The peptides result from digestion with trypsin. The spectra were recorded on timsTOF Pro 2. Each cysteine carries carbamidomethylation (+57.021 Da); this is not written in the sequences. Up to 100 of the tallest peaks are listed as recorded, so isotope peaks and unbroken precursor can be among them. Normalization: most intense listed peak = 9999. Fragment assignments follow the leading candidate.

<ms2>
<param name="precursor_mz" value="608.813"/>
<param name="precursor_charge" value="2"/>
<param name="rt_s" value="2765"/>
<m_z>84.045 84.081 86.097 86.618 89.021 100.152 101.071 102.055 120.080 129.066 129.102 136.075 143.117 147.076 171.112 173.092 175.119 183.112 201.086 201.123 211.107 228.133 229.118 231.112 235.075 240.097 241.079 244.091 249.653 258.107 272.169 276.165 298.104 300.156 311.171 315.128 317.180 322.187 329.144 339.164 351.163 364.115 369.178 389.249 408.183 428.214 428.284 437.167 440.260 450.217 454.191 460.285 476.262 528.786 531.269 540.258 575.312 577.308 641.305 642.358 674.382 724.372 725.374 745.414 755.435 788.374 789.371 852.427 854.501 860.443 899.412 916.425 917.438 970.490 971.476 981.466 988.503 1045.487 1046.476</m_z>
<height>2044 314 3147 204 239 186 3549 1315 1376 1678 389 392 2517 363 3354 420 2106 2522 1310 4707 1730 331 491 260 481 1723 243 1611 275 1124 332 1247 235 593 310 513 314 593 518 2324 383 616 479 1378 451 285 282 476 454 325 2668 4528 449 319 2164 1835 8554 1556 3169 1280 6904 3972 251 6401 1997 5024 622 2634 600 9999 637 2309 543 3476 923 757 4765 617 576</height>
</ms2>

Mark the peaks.
E-H2O immonium	84.05
L/I immonium	86.10
Q immonium	101.07
a1	102.06
y1	175.12
a2	201.12
b2-H2O	211.11
int. VQ	228.13
b2	229.12
int. QD	244.09
y2	276.17
int. QDA	315.13
b3-H2O	339.16
y3	389.25
b4-H2O	454.19
y4	460.29
y5	575.31
y6	674.38
y7	745.41
y8	860.44
y9-H2O	970.49
y9-NH3	971.48
y9	988.50

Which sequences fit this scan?
* EVQDAVDALTR (confident, 99%)
Likely co-fragmented peptide: VAEQFTAM[Oxidation]FR/2 at m/z 608.30, with b2 171.11, b3 300.16, y2 322.19, b4 428.21, y4 540.26, y5 641.31, y6 788.37, y7 916.43